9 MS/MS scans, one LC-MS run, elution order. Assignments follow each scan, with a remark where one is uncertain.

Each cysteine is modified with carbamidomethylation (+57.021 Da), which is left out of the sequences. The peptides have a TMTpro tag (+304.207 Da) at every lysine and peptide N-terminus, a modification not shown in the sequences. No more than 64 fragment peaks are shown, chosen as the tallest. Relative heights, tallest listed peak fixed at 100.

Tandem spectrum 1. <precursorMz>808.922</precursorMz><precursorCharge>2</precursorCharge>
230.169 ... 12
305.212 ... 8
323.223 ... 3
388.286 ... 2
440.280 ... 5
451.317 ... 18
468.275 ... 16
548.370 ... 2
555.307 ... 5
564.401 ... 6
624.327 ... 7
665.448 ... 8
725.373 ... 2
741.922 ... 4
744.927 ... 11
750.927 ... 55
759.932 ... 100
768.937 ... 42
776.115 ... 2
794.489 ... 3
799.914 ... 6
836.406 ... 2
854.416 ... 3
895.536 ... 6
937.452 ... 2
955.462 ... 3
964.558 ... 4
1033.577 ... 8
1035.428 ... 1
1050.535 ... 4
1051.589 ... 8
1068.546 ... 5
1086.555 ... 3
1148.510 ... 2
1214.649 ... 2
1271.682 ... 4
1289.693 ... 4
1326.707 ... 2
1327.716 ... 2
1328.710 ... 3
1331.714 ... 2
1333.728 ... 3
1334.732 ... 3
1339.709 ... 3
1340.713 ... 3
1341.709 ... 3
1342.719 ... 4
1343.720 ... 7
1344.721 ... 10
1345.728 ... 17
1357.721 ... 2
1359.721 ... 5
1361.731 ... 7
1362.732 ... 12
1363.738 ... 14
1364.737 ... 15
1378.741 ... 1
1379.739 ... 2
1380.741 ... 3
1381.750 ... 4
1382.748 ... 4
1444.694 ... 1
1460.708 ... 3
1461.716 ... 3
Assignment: YSS(+79.97)TETLK (confidence 0.98)
Formula: C56[13C]14H116N11[15N]4O25P | Explained intensity: 42% | Residues the ladder does not order: none
Annotation:
mz,ion
305.212,intact tag
440.280,a1
451.317,y1
468.275,b1
555.307,b2
564.401,y2
624.327,b3-98
665.448,y3
725.373,b4-98
759.932,p-98^2
794.489,y4
799.914,p-18^2
854.416,b5-98
895.536,y5
955.462,b6-98
964.558,y6-98
1035.428,b6-18
1051.589,y7-98
1068.546,b7-98
1148.510,b7-18

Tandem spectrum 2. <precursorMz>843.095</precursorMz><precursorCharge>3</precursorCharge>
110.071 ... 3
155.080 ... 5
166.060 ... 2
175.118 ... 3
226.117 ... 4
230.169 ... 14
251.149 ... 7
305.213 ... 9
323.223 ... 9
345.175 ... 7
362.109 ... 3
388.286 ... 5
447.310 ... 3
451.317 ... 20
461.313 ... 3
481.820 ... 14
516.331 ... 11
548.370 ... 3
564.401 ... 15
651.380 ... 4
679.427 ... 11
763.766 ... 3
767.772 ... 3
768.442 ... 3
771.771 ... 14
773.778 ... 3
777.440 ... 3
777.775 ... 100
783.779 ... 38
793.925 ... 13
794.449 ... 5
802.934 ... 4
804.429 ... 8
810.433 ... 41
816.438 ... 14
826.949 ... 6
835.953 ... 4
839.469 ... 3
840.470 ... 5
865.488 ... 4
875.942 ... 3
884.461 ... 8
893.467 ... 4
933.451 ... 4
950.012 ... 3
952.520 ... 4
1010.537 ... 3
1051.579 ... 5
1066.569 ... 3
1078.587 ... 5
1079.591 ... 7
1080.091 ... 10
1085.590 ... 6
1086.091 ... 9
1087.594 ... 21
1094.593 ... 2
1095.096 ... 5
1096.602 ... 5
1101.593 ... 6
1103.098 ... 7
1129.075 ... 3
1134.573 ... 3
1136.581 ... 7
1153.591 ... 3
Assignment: RKS(+79.97)S(+79.97)FSNSADDIK (confidence 0.80) / RKS(+79.97)SFS(+79.97)NSADDIK (confidence 0.15)
Annotation, assuming the first:
mz,ion
305.213,intact tag
447.310,b2^2
451.317,y1
461.313,b1
481.820,b3-98^2
564.401,y2
679.427,y3
794.449,y4
810.433,p-98^3
865.488,y5
875.942,b10-98^2
933.451,b11-98^2
952.520,y6
1066.569,y7
1153.591,y8

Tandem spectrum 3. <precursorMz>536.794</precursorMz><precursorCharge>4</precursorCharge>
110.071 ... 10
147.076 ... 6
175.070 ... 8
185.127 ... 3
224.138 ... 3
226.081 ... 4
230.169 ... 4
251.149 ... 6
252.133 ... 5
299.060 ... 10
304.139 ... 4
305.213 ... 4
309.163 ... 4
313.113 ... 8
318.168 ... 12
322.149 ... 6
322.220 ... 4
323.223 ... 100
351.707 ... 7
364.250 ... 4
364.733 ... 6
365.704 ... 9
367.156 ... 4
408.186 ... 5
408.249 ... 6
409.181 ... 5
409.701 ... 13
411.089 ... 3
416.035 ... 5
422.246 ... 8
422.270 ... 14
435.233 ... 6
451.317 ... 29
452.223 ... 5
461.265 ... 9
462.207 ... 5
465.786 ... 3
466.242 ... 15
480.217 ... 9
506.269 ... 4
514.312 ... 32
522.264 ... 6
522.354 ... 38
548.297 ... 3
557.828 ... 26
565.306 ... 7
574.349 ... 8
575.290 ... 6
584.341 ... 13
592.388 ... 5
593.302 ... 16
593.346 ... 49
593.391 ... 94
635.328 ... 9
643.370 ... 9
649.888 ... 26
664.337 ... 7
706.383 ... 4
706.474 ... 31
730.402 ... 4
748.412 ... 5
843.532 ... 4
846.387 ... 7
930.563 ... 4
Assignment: SS(+79.97)SSLLASPSHIAAK (confidence 0.50) / SSS(+79.97)SLLASPSHIAAK (confidence 0.20) / S(+79.97)SSSLLASPSHIAAK (confidence 0.15) / SSSS(+79.97)LLASPSHIAAK (confidence 0.10)
Annotation, assuming the first:
mz,ion
110.071,immonium H
147.076,internal-SS-28
175.070,internal-SS
185.127,internal-LA
251.149,internal-HI
304.139,internal-PSH-18
305.213,intact tag
322.149,internal-PSH
364.250,a1
409.181,internal-SPSH
422.270,y5^2
435.233,internal-PSHI
451.317,y1
461.265,b2-98
465.786,y6^2
506.269,internal-PSHIA
514.312,y7^2
522.354,y2
548.297,b3-98
557.828,y8^2
584.341,y9-18^2
593.346,y9^2
593.391,y3
635.328,b4-98
649.888,y10^2
706.474,y4
748.412,b5-98
843.532,y5
846.387,b5
930.563,y6

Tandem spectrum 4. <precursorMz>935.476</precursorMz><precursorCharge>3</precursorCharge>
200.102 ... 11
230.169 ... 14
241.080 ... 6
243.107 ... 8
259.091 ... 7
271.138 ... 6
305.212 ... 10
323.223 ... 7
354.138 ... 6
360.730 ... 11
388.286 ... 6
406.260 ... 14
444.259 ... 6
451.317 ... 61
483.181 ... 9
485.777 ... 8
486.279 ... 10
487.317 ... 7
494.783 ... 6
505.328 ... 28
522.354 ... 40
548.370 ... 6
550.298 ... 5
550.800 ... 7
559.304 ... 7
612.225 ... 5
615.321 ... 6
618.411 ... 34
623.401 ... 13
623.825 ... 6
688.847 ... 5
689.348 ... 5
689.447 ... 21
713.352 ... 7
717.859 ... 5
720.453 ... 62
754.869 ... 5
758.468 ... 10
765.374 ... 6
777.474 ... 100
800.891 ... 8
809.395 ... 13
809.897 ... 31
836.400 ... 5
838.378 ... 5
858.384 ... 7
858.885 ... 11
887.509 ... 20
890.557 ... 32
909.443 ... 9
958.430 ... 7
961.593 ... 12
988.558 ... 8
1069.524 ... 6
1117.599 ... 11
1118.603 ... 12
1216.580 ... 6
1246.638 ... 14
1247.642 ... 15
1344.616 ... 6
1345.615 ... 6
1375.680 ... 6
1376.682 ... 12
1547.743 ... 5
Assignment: TVLAS(+79.97)ETEEEGNAQALGPTAK (confidence 0.98)
Formula: C104[13C]14H197N26[15N]4O45P | Explained intensity: 69% | Residues the ladder does not order: S5-E9, E10-Q14
Annotation:
mz,ion
200.102,internal-AQ
241.080,internal-EE-18
243.107,internal-GNA
259.091,internal-EE
271.138,internal-AQA
305.212,intact tag
360.730,y4^2
406.260,b1
451.317,y1
487.317,b2-18
505.328,b2
522.354,y2
618.411,b3
623.401,y3
689.447,b4
720.453,y4
758.468,b5-98
777.474,y5
887.509,b6-98
890.557,y6
961.593,y7
988.558,b7-98
1117.599,b8-98
1118.603,b8-98+i
1246.638,b9-98
1247.642,b9-98+i
1344.616,b9
1345.615,b9+i
1375.680,b10-98

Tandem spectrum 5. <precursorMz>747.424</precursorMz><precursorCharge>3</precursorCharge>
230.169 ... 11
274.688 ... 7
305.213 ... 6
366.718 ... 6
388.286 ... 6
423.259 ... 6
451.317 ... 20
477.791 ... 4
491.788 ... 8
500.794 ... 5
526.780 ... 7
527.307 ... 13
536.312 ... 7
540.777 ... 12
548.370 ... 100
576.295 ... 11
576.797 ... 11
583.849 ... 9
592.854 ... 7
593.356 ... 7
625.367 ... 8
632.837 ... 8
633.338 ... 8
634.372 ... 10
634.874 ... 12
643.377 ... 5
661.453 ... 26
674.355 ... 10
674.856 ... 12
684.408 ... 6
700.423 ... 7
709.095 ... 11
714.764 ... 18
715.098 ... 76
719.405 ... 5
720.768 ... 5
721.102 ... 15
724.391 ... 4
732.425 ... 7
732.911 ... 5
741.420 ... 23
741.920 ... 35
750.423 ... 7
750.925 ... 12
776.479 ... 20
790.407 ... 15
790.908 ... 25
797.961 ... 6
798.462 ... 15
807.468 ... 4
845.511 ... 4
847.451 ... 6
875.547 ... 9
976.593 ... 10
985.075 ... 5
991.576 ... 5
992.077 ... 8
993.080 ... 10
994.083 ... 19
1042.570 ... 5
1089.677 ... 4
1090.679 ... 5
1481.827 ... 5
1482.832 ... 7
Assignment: TRTS(+79.97)LHALTVDLPK (confidence 0.45) / T(+79.97)RTSLHALTVDLPK (confidence 0.35) / TRT(+79.97)SLHALTVDLPK (confidence 0.20)
Annotation, assuming the first:
mz,ion
274.688,y2^2
305.213,intact tag
366.718,b4-98^2
423.259,b5-98^2
451.317,y1
491.788,b6-98^2
527.307,b7-98^2
540.777,b6^2
548.370,y2
576.295,b7^2
576.797,b7^2+i
583.849,b8-98^2
632.837,b8^2
633.338,b8^2+i
634.372,b9-98^2
634.874,b9-98^2+i
661.453,y3
674.355,b9-18^2
674.856,b9-18^2+i
714.764,p-98^3
732.425,b4-98
741.420,p-18^3
776.479,y4
790.407,b11^2
790.908,b11^2+i
797.961,b12-98^2
845.511,b5-98
875.547,y5
976.593,y6
1089.677,y7
1090.679,y7+i
1481.827,b11-98
1482.832,b11-98+i

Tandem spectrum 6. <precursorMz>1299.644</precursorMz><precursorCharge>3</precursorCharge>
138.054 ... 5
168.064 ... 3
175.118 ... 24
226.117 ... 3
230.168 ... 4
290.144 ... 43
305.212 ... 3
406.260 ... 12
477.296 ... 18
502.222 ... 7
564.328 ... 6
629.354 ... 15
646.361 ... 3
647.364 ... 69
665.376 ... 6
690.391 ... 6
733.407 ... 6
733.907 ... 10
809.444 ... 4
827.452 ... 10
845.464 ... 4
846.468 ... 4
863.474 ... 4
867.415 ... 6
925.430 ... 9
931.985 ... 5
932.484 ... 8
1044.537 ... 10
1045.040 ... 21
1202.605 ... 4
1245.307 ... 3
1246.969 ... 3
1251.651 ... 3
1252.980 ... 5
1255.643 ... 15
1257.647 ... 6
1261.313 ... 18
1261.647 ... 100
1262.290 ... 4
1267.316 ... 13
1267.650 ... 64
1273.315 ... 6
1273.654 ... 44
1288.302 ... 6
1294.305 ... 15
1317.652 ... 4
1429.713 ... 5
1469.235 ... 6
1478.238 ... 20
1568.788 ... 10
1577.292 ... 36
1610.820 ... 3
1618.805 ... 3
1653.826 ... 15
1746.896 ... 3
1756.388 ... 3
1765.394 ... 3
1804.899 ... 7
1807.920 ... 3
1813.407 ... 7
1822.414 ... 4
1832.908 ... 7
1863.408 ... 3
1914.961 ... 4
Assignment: TASTPTPPQTGGS(+79.97)LEPQPNGESPQVAVIIRPDDR (confidence 0.40) / TASTPTPPQT(+79.97)GGSLEPQPNGESPQVAVIIRPDDR (confidence 0.25) / TASTPT(+79.97)PPQTGGSLEPQPNGESPQVAVIIRPDDR (confidence 0.20)
Annotation, assuming the first:
mz,ion
175.118,y1
290.144,y2
305.212,intact tag
406.260,b1
477.296,b2
502.222,y4
564.328,b3
647.364,b4-18
665.376,b4
733.407,y13^2
733.907,y13^2+i
845.464,b6-18
846.468,b6-18+i
863.474,b6
931.985,y17^2
932.484,y17^2+i
1044.537,y19^2
1045.040,y19^2+i

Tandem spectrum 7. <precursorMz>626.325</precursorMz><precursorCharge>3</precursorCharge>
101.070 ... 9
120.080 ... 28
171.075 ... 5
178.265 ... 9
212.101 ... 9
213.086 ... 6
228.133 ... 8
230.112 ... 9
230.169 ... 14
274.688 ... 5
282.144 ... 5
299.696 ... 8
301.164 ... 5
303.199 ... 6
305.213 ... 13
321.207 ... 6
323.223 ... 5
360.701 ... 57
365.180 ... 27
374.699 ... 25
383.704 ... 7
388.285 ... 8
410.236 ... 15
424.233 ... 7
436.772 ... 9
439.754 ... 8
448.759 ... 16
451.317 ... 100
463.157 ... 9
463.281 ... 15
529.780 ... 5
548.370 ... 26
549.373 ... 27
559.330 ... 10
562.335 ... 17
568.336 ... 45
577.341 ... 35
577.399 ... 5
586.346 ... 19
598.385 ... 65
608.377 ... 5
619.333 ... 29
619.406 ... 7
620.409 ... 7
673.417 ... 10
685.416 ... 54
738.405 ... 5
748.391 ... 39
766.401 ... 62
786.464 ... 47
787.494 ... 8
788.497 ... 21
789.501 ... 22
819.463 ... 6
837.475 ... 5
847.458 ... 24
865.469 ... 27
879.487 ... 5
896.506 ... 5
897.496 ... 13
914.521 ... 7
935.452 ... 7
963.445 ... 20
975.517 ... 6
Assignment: SASS(+79.97)FVQTSFK (confidence 0.65) / SAS(+79.97)SFVQTSFK (confidence 0.30)
Annotation, assuming the first:
mz,ion
101.070,immonium Q
120.080,immonium F
212.101,internal-QT-18
228.133,internal-VQ
230.112,internal-QT
299.696,y2^2
305.213,intact tag
448.759,y5-18^2
451.317,y1
463.281,b2
598.385,y2
619.333,b4-98
685.416,y3
766.401,b5-98
786.464,y4
865.469,b6-98
896.506,y5-18
897.496,y5-17
914.521,y5
935.452,a6
963.445,b6

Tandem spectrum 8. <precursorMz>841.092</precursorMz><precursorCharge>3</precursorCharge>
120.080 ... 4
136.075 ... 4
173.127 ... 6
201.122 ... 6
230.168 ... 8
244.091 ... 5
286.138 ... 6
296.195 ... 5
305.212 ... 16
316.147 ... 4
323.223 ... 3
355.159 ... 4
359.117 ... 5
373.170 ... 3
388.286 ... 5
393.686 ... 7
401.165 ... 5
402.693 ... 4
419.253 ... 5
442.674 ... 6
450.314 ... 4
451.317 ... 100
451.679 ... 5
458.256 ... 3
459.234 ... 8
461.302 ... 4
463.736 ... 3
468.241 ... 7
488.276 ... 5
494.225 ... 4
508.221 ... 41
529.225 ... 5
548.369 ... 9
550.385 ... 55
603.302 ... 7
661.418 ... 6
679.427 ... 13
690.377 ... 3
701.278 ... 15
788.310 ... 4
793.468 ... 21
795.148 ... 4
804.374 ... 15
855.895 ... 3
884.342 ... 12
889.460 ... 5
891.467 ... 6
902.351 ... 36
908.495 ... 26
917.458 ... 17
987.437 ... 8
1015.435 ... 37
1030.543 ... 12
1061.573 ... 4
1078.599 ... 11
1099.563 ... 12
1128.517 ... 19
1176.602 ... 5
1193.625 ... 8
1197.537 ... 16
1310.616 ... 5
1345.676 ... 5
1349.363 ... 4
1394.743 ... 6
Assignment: NS(+79.97)DSNLLSLDGLDNEVK (confidence 0.98)
Formula: C91[13C]14H176N23[15N]4O41P | Explained intensity: 75% | Residues the ladder does not order: S2-D3, S8-L9, G11-L12
Annotation:
mz,ion
173.127,internal-LS-28
201.122,internal-LS
244.091,internal-NE
286.138,internal-LDG
305.212,intact tag
316.147,internal-SLD
359.117,internal-DNE
373.170,internal-SLDG
401.165,internal-DGLD
419.253,b1
451.317,y1
488.276,b2-98
550.385,y2
603.302,b3-98
661.418,y3-18
679.427,y3
701.278,b3
788.310,b4
793.468,y4
804.374,b5-98
884.342,b5-18
891.467,y5-17
902.351,b5
908.495,y5
917.458,b6-98
987.437,a6
1015.435,b6
1030.543,b7-98
1061.573,y7-17
1078.599,y7
1128.517,b7
1176.602,y8-17
1193.625,y8
1197.537,b8-18
1310.616,b9-18
1345.676,b10-98

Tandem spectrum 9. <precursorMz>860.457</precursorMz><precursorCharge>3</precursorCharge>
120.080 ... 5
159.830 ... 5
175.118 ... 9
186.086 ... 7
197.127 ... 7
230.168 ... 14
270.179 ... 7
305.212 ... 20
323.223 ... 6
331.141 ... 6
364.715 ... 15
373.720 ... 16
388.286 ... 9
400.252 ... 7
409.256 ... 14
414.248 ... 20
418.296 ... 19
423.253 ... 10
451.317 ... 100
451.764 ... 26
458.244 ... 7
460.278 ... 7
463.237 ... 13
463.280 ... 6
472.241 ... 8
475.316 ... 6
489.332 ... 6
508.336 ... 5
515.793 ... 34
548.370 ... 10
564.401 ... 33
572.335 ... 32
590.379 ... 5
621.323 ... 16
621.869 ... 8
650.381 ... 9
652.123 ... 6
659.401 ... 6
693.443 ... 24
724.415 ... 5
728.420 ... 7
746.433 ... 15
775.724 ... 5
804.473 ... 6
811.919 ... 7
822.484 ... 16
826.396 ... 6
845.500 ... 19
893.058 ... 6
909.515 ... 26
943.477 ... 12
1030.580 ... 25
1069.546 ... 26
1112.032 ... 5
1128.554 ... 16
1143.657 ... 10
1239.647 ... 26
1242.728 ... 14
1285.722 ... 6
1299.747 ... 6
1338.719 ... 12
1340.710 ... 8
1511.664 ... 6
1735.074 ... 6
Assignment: LTAS(+79.97)SVGQIVGLCSEEIK (confidence 0.65) / LTASS(+79.97)VGQIVGLCSEEIK (confidence 0.30)
Annotation, assuming the first:
mz,ion
186.086,internal-GQ
270.179,internal-IVG
305.212,intact tag
331.141,internal-GLC
418.296,b1
451.317,y1
564.401,y2
590.379,b3
659.401,b4-98
693.443,y3
746.433,b5-98
804.473,y4-18
822.484,y4
826.396,b5-18
845.500,b6-98
909.515,y5
943.477,b6
1030.580,b8-98
1069.546,y6
1128.554,b8
1143.657,b9-98
1239.647,y8
1242.728,b10-98
1299.747,b11-98
1338.719,y9
1340.710,b10

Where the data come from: Recorded for this sample: fraction: 6. Protease used: trypsin. Fragmented by HCD.